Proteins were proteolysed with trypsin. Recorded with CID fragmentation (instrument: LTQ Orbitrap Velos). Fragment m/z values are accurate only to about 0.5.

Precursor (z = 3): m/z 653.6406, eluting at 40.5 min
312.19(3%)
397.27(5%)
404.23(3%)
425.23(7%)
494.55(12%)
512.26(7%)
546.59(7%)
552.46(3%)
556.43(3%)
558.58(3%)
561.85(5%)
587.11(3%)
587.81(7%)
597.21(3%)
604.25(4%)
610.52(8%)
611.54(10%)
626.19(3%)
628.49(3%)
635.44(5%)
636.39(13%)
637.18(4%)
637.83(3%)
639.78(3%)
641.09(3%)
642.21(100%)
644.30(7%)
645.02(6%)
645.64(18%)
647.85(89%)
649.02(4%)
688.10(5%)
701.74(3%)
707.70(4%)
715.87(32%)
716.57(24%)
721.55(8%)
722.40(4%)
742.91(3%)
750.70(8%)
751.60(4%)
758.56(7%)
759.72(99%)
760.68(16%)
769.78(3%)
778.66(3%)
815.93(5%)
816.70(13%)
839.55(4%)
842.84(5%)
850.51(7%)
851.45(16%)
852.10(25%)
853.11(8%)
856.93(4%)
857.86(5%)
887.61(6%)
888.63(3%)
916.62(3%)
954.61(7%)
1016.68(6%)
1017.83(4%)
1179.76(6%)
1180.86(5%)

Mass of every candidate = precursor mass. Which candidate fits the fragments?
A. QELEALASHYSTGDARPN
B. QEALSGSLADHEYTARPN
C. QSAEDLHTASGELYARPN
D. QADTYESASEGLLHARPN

B - QEALSGSLADHEYTARPN.

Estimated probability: 0.99
Peak labels: b4-NH3 425.23, y8++ 494.55, b5-NH3 512.26, p-H2O+++ 647.85, y13++ 715.87, y14-H2O++ or y14-NH3++ 750.70, y14++ 759.72, y15++ 815.93, y7 850.51, y16++ 851.45